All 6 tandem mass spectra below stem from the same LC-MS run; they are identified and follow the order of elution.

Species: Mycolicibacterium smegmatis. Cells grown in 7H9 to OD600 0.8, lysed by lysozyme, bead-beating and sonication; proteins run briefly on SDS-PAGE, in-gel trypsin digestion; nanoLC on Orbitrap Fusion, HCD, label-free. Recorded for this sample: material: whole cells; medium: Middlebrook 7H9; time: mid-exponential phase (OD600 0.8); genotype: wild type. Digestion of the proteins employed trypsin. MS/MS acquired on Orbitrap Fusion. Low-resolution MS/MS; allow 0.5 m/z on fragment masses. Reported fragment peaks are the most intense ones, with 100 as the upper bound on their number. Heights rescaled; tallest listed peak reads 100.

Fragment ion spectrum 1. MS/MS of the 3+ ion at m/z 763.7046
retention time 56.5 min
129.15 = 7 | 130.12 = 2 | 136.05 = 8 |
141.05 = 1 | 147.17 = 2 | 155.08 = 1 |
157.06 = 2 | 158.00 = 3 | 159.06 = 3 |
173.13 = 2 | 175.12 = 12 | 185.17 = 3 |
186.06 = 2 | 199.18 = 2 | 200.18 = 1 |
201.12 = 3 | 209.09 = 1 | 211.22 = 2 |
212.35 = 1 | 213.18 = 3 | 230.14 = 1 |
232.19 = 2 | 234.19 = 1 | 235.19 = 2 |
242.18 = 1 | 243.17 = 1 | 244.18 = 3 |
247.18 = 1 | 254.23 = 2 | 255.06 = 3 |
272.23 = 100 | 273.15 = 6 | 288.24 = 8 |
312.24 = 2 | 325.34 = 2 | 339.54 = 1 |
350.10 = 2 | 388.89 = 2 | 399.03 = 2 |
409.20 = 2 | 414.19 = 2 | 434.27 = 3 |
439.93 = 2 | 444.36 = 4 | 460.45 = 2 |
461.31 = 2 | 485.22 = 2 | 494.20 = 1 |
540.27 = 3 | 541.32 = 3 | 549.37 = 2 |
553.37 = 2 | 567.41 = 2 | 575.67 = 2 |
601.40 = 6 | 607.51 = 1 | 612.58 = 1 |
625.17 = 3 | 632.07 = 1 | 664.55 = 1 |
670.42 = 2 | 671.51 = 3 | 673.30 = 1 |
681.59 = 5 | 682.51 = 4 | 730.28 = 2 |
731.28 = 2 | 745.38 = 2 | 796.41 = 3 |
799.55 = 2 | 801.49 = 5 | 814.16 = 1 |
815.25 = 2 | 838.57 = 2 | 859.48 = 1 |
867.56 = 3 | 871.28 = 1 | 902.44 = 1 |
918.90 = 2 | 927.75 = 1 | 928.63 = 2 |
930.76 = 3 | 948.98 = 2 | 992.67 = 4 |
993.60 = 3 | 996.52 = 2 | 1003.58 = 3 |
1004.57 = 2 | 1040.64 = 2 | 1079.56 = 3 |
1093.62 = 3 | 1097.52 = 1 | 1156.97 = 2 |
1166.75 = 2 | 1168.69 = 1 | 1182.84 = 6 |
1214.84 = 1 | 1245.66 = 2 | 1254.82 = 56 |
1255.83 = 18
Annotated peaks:
- y1 +R, 175.12
- y2 +I, 288.24
- y5 +PTD, 601.40
- y7 +AE, 801.49
- y9 +YE, 1093.62
- b7, 796.41
- b8 +A, 867.56
- b8^2+, 434.27
- b10-18, 1079.56
- a1, 129.15
- imm. Y, 136.05
Ranked matches:
  RGEPLENAETVYEAEPTDIR - 99%
Neutral mass: 2288.092 Da

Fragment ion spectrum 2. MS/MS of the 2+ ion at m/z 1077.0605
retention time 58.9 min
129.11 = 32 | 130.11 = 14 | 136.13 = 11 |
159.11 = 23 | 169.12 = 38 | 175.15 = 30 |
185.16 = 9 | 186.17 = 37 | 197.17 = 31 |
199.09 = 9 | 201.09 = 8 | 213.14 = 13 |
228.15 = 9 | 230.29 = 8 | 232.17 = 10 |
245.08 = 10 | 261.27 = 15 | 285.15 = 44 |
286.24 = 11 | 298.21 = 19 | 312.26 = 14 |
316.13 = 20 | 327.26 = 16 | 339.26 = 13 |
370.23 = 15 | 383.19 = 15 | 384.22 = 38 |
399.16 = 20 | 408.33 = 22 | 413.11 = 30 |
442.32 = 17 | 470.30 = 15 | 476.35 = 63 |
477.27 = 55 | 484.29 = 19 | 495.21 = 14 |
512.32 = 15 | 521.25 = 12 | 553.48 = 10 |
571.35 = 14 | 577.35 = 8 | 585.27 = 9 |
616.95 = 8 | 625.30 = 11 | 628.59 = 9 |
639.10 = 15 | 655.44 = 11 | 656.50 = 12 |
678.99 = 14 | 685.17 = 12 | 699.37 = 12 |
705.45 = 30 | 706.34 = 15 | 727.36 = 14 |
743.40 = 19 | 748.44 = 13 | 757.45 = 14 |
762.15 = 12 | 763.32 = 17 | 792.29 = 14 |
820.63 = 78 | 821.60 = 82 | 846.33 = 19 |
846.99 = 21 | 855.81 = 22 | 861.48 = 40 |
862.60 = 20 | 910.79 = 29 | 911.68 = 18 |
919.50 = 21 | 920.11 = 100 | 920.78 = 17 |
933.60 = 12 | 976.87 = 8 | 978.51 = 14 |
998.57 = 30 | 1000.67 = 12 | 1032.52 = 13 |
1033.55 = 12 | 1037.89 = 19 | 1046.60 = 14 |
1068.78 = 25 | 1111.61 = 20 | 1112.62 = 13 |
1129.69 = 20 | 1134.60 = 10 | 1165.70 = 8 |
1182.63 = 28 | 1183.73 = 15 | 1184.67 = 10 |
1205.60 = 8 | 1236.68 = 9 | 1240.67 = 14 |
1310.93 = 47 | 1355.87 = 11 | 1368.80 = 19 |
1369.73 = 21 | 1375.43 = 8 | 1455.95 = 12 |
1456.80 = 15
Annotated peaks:
- y2 +NK, 261.27
- y3 +F, 408.33
- y6 +PAE, 705.45
- y7 +R, 861.48
- y8 +H, 998.57
- y9 +L, 1111.61
- y10 +A, 1182.63
- y12 +SV, 1368.80
- y13 +S, 1455.95
- y14^2+ +W, 821.60
- y16^2+ +PV, 919.50
- b2 +IS, 201.09
- b3 +D, 316.13
- b4 +P, 413.11
- b5 +V, 512.32
- y1-18, 129.11
- b3-18, 298.21
- a5, 484.29
- a7, 757.45
- imm. W, 159.11
- y6 isotope, 706.34
- y7 isotope, 862.60
- y9 isotope, 1112.62
- y10 isotope, 1183.73
Ranked matches:
  ISDPVWSSVALHRPAEFNK - 99%
Neutral mass: 2152.106 Da

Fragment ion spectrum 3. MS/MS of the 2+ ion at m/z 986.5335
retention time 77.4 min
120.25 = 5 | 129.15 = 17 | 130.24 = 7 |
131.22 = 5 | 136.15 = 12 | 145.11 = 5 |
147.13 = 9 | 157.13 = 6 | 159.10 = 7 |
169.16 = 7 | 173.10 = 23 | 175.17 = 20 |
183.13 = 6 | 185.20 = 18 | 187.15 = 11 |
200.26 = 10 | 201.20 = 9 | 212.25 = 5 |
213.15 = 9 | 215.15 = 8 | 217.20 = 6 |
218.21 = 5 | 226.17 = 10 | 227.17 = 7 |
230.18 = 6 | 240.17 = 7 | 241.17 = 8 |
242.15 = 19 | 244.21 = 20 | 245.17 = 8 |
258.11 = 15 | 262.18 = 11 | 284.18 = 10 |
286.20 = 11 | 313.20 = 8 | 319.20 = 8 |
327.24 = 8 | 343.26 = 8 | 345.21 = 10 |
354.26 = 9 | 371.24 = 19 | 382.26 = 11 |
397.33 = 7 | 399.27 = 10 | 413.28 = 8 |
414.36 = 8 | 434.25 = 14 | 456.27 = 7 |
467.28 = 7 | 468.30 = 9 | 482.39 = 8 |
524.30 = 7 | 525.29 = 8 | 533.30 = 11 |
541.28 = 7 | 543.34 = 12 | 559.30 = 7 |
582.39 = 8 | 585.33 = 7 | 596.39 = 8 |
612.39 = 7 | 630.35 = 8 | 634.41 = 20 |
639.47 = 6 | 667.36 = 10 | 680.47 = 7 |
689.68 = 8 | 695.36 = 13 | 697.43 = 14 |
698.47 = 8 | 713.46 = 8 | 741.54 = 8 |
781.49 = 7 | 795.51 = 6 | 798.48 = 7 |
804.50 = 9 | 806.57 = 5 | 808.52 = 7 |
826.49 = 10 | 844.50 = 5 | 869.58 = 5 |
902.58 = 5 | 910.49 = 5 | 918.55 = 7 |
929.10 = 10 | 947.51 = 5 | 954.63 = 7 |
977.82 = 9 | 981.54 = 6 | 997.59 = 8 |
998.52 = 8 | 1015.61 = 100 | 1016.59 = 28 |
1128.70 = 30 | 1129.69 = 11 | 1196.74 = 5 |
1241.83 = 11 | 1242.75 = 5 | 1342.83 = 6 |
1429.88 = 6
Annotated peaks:
- y1 +K, 147.13
- y2 +A, 218.21
- y3 +T, 319.20
- y4 +D, 434.25
- y5 +V, 533.30
- y6 +T, 634.41
- y8 +GL, 804.50
- y9 +N, 918.55
- y10 +P, 1015.61
- y11 +L, 1128.70
- y12 +L, 1241.83
- y13 +T, 1342.83
- y14 +S, 1429.88
- b2 +TA, 173.10
- b3 +I, 286.20
- b5 +QE, 543.34
- b6 +S, 630.35
- b8 +TL, 844.50
- y1-18, 129.15
- y2-18, 200.26
- y10-18, 997.59
- b4-17, 397.33
- b5-18, 525.29
- b6-18, 612.39
- b7-18, 713.46
- b8-18, 826.49
- a2, 145.11
- parent-18^2+, 977.82
- y10 isotope, 1016.59
- y11 isotope, 1129.69
- y12 isotope, 1242.75
Ranked matches:
  TAIQESTLLPNGLTVDTAK - 99%
Neutral mass: 1971.052 Da

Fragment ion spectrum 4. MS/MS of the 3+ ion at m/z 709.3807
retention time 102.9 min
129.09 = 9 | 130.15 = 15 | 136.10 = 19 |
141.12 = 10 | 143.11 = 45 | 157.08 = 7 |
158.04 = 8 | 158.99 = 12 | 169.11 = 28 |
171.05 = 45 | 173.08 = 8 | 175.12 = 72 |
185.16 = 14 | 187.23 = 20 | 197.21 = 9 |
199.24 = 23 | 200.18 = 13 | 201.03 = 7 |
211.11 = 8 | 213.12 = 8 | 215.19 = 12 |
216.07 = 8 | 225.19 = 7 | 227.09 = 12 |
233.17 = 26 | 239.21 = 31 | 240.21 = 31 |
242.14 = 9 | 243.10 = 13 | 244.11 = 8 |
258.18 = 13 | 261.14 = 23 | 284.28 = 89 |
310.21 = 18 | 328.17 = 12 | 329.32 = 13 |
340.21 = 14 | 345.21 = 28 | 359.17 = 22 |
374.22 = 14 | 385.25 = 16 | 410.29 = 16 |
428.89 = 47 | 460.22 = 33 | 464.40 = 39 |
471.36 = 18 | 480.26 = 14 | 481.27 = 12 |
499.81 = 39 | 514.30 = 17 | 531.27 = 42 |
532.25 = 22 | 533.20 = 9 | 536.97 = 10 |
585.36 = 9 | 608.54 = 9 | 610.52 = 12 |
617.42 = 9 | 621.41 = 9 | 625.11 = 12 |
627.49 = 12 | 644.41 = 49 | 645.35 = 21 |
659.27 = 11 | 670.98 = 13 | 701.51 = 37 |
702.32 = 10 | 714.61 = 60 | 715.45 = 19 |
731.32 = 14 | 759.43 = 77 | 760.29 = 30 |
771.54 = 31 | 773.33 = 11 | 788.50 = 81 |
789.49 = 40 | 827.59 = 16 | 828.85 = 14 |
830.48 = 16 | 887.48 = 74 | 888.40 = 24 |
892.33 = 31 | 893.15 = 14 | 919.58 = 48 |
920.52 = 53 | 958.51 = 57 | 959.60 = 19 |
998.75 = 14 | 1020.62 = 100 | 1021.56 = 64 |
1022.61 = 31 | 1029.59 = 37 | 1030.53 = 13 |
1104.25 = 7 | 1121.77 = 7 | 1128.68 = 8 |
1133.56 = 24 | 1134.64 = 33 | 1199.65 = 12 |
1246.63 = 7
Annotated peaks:
- y1 +R, 175.12
- y3 +AV, 345.21
- y4 +D, 460.22
- y5 +A, 531.27
- y6 +I, 644.41
- y8 +AD, 830.48
- y9 +G, 887.48
- y10 +A, 958.51
- y11 +A, 1029.59
- y12 +V, 1128.68
- y13 +A, 1199.65
- b2 +M(ox)L, 261.14
- b3 +L, 374.22
- y1-18, 157.08
- y1-17, 158.04
- y3-17, 328.17
- b2-18, 243.10
- a2, 233.17
- a6, 617.42
- b5-18 or y5-17, 514.30
- y7 or b7, 759.43
- y9 isotope, 888.40
- y10 isotope, 959.60
- y11 isotope, 1030.53
Ranked matches:
  M(ox)LLASLNPAAVAAGADIADAVR - 99%
Neutral mass: 2125.120 Da

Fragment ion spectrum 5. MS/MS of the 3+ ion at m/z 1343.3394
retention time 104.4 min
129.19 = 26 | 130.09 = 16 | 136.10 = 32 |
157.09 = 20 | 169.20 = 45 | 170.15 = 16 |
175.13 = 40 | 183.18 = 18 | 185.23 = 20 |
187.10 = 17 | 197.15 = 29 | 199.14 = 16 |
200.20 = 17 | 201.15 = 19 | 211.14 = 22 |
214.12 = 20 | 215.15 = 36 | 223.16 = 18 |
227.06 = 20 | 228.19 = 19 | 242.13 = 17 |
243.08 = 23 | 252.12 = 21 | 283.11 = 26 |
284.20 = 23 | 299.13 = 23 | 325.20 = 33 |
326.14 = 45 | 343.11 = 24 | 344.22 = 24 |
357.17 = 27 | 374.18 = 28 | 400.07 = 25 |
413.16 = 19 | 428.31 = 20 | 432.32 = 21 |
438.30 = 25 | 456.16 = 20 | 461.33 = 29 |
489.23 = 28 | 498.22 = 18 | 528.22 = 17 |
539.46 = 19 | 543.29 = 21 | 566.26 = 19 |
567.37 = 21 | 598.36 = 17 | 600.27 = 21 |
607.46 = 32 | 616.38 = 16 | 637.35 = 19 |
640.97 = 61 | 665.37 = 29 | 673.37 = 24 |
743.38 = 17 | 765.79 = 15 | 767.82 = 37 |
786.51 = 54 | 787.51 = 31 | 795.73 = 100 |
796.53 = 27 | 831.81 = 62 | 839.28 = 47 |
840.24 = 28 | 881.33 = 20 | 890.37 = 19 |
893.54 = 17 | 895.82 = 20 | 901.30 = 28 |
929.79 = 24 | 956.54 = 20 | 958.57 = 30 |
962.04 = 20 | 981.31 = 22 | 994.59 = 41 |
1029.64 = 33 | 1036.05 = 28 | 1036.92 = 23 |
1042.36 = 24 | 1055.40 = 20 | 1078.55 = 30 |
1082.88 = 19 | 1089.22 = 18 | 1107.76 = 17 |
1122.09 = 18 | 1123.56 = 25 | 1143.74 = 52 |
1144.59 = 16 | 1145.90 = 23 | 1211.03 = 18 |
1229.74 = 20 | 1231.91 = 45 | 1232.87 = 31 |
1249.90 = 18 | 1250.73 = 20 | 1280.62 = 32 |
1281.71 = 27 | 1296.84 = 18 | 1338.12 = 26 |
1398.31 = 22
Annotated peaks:
- y1 +R, 175.13
- y7, 673.37
- y8 +L, 786.51
- y10 +GD, 958.57
- y11 +A, 1029.64
- y12 +N, 1143.74
- y13 +H, 1280.62
- y13^2+, 640.97
- y16^2+ +PVI, 795.73
- y17^2+ +S, 839.28
- b2 +EI, 243.08
- b3 +T, 344.22
- y1-18, 157.09
- b4-18, 489.23
- a2, 215.15
- imm. Y, 136.10
- y8 isotope, 787.51
- y12 isotope, 1144.59
- y13 isotope, 1281.71
Ranked matches:
  EITYYDAEHLGFAVDTDQGLLSPVIHNAGDLSLGGLAR - 90%
Neutral mass: 4026.996 Da

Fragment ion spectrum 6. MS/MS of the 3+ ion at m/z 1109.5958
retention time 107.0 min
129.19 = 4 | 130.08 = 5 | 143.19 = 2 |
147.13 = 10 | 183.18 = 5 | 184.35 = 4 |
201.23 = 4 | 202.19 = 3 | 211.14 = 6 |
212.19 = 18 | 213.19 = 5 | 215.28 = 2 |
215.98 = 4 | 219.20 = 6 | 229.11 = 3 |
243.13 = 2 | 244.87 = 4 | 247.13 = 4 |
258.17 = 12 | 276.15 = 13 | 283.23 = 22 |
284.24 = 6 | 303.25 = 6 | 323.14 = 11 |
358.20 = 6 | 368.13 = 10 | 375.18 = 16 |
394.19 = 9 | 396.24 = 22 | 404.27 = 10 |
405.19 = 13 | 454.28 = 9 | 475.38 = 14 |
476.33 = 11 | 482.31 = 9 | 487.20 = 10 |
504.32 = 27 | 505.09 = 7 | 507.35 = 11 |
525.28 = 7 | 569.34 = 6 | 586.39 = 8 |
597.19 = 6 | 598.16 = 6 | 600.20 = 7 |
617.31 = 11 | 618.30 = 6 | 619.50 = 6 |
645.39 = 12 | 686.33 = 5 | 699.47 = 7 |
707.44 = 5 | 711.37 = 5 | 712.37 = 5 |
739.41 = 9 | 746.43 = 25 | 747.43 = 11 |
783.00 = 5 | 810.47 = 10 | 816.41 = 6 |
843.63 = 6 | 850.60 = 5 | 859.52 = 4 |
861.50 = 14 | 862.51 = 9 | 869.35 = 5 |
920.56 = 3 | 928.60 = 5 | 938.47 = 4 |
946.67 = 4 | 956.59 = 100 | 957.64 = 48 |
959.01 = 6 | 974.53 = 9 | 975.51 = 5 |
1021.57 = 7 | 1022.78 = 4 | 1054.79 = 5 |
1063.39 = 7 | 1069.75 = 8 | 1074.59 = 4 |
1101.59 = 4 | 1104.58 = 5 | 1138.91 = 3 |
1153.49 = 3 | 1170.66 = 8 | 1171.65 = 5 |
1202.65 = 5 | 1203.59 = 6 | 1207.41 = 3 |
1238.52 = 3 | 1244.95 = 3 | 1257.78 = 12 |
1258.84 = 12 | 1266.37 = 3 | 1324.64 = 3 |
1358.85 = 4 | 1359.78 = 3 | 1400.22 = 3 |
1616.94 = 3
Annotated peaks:
- y1 +K, 147.13
- y3 +GV, 303.25
- y4 +T, 404.27
- y5 +A, 475.38
- y7 +GL, 645.39
- y7^2+, 323.14
- y9 +IT, 859.52
- y10 +P, 956.59
- y11 +L, 1069.75
- y12 +T, 1170.66
- y13 +S, 1257.78
- y14 +T, 1358.85
- y17 +GSN, 1616.94
- b2 +VF, 247.13
- b3 +Q, 375.18
- b4 +E, 504.32
- b5 +I, 617.31
- b7 +ED, 861.50
- b8 +I, 974.53
- b10 +VE, 1202.65
- y1-18, 129.19
- y1-17, 130.08
- b3-17, 358.20
- b4-17, 487.20
- a2, 219.20
- y8 or b6, 746.43
- b5 isotope, 618.30
- b7 isotope, 862.51
- b8 isotope, 975.51
- y12 isotope, 1171.65
- y13 isotope, 1258.84
- y14 isotope, 1359.78
Ranked matches:
  VFQEIEDIVEPNAILGSNTSTLPITGLATGVK - 99%
Neutral mass: 3325.766 Da